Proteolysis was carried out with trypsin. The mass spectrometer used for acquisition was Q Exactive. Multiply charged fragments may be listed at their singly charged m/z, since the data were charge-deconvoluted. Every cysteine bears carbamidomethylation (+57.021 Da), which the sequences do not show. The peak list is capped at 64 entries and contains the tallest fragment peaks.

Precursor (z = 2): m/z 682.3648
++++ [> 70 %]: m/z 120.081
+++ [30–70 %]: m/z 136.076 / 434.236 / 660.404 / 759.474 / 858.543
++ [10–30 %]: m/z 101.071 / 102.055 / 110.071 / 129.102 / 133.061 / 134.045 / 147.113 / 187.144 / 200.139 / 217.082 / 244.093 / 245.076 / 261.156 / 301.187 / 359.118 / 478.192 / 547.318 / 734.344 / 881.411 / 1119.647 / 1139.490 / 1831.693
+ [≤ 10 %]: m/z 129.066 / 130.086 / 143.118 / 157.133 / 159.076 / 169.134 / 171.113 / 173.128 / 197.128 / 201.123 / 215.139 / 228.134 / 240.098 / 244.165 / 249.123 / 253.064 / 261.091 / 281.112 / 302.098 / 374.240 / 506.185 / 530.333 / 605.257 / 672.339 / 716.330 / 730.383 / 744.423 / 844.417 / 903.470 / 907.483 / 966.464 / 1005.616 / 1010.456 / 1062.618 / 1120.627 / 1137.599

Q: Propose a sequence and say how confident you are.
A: DEGGFVVLIGTTR 0.99

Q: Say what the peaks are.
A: 102.06 = immonium E, 120.08 = immonium F, 143.12 = int IG-CO, 159.08 = int GT, 171.11 = int IG, 217.08 = a2, 244.09 = int EGG, 245.08 = b2, 302.10 = b3, 359.12 = b4, 434.24 = y4, 478.19 = a5, 506.19 = b5, 547.32 = y5, 605.26 = b6, 660.40 = y6, 759.47 = y7, 858.54 = y8, 1005.62 = y9, 1062.62 = y10, 1119.65 = y11

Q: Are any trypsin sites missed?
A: Count: 0.

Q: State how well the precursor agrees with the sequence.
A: The deviation from the calculated m/z of 682.3644 is +0.5 ppm.

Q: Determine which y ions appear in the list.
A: y4, y5, y6, y7, y8, y9, y10 and y11.

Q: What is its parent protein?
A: Titin isoform X1 (ttn.2, A0AC58GHF7), residues 11256 to 11268.